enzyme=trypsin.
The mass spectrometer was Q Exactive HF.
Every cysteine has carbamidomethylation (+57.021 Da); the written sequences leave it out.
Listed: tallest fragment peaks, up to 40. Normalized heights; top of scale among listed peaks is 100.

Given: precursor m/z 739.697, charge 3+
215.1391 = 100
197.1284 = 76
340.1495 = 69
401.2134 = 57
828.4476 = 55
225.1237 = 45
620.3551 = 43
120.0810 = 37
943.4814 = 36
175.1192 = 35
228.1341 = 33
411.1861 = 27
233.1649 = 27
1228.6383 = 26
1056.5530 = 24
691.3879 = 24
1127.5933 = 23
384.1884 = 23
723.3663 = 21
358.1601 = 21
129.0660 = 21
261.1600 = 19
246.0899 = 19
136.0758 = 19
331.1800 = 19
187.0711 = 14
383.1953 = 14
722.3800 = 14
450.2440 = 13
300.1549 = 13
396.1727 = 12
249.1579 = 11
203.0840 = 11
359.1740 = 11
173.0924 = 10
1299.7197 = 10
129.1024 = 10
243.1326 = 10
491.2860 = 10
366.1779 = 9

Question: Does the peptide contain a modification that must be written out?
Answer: The answer is no.

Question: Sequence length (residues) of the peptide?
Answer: Peptide length = 21 residues.

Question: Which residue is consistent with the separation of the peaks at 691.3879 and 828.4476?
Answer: The two peaks differ by 137.0597; this matches histidine (H), residue mass 137.0589.

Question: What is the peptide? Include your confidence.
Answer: EIDAMGGLMATAIDHAGIQFR
Estimated confidence: firm, 99%

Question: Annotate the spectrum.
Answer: 120.0810 imm(F), 129.0660 internal AG, 173.0924 internal AT, 175.1192 y(1), 187.0711 internal DA, 203.0840 internal AM, 215.1391 a(2), 225.1237 b(2)-H2O, 228.1341 internal GGL, 243.1326 b(2), 246.0899 internal MGG, 300.1549 internal IDA, 340.1495 b(3)-H2O, 358.1601 b(3), 359.1740 internal MGGL, 366.1779 internal IDH, 411.1861 b(4)-H2O, 450.2440 y(3), 620.3551 y(5), 691.3879 y(6), 828.4476 y(7), 943.4814 y(8), 1056.5530 y(9), 1127.5933 y(10), 1228.6383 y(11)

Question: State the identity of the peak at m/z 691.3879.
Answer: The identity of the m/z 691.3879 peak is y(6): the last 6 residues (AGIQFR), charge 1+.

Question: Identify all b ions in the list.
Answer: b2 and b3.